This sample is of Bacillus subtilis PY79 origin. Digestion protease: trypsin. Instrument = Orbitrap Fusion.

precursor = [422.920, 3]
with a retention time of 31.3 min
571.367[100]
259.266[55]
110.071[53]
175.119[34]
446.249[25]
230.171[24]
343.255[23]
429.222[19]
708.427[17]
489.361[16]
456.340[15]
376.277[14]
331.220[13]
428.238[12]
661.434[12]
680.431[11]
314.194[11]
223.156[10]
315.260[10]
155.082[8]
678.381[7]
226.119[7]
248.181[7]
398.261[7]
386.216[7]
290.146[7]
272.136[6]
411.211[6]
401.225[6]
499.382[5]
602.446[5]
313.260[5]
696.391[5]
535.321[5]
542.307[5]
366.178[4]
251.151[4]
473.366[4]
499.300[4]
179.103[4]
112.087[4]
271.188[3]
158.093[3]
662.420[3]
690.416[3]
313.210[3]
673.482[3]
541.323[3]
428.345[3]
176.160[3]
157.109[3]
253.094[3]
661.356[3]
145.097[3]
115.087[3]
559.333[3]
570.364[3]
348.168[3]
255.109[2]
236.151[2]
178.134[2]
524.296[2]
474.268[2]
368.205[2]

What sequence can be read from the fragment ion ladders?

A neutral mass of 1265.738 Da follows from the precursor at m/z 422.920 with charge 3+.

Stepping through the y ions from the C-terminus, beginning from water plus a proton (19.018):
y1 175.119: +156.101 = R
y2 331.220: +156.101 = R
y3 446.249: +115.029 = a mass that would fit D
y4 559.333: +113.084 = L/I
y5 696.391: +137.058 = H
Subtracting the last y ion from MH+: 570.35 = an unassigned stretch

b series | from N-terminus | start H+ (1.007):
b1 343.255: +342.248 = L/I with the terminal +229.16
b2 456.340: +113.085 = L/I
b3 571.367: +115.027 = D
b4 708.427: +137.060 = H

The steps fix (+229.16)-LLDHL<115.029>RR, where a mass stands for residues that they leave open. L is written for L/I.

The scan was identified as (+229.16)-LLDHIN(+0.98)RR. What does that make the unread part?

115.029 = N(+0.98) (calculated 115.027)
Calculated mass 1265.741 Da; observed 1265.738 Da.

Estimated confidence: 99%
Peak assignments: 110.071 is immonium H; 112.087 is immonium R-NH3; 157.109 is y1-H2O; 158.093 is y1-NH3; 175.119 is y1; 223.156 is int. HI-CO; 230.171 is cleaved tag; 251.151 is int. HI; 253.094 is int. DH; 272.136 is int. N(+0.98)R; 313.210 is y2-H2O; 314.194 is y2-NH3; 315.260 is a1; 331.220 is y2; 343.255 is b1; 366.178 is int. LDH; 428.238 is y3-H2O; 428.345 is a2; 429.222 is y3-NH3; 446.249 is y3; 456.340 is b2; 541.323 is y4-H2O; 542.307 is y4-NH3; 559.333 is y4; 571.367 is b3; 680.431 is a4; 690.416 is b4-H2O; 696.391 is y5; 708.427 is b4